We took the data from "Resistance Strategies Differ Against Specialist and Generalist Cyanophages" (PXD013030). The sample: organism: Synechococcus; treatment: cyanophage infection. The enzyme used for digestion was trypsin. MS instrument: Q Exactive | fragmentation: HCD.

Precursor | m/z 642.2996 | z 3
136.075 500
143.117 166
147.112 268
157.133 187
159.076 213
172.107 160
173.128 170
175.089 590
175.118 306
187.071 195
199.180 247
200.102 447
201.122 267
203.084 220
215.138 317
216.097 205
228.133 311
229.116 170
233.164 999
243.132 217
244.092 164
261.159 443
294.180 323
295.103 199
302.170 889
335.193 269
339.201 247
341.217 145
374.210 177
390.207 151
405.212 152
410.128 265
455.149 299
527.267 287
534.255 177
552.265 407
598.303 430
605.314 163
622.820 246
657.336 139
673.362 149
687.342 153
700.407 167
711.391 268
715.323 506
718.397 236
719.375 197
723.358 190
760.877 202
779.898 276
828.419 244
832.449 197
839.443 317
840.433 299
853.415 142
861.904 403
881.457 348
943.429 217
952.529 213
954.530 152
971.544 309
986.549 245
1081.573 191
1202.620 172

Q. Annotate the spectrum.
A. {"175.118": "y1", "390.207": "y3", "527.267": "y4", "598.303": "y5", "711.391": "y6", "839.443": "y7", "952.529": "y8", "1081.573": "y9", "622.820": "y10 2+", "687.342": "y11 2+", "760.877": "y12 2+", "861.904": "y14 2+", "203.084": "b2", "175.089": "a2", "534.255": "internal-YELQ", "136.075": "immonium Y"}

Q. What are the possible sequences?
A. {"AMSDFEYELQIAHTNR": "confident, 99%"}

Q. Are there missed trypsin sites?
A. Count: 0.

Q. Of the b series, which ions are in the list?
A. b2.

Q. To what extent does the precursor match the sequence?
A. Calculation gives m/z 642.3001, hence an error of -0.8 ppm.